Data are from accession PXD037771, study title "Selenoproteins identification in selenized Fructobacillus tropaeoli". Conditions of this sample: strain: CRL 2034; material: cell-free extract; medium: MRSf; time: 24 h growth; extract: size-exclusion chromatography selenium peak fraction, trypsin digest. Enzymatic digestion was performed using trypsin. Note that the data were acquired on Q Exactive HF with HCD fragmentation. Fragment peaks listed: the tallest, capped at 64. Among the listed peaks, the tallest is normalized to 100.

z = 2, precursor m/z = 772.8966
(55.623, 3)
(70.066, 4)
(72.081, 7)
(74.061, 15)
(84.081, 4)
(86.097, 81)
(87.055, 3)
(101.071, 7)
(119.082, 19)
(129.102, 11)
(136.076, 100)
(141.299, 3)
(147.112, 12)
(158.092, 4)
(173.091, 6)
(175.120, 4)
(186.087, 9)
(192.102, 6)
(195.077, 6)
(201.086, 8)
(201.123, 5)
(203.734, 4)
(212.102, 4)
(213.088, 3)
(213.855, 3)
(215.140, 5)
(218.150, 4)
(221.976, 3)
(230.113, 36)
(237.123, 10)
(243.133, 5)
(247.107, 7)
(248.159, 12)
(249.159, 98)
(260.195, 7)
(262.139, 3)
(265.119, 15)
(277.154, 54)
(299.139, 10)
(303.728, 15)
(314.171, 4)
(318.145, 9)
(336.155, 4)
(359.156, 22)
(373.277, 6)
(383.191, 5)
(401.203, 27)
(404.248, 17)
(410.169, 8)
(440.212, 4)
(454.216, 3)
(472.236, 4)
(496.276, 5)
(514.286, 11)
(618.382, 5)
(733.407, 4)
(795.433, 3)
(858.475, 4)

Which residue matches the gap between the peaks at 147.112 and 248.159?
Between the peaks lies a gap of 101.047, matching threonine (T), for which the residue mass is 101.048.

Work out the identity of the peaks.
imm V: 72.081
imm T: 74.061
imm K-NH3: 84.081
imm L/I: 86.097
y1-H2O: 129.102
imm Y: 136.076
y1: 147.112
internal TA: 173.091
internal AE: 201.086
internal VT: 201.123
internal TL: 215.140
internal YT-CO: 237.123
internal YT-H2O: 247.107
y2: 248.159
a2: 249.159
internal YT: 265.119
b2: 277.154
internal YTA-H2O: 318.145
internal YTA: 336.155
internal ADTL: 401.203
y4: 404.248
b3: 440.212
y6: 618.382
y7: 733.407

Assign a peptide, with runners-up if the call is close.
1) IYYTAEADTLGVTK | 0.99

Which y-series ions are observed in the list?
y1, y2, y4, y6 and y7.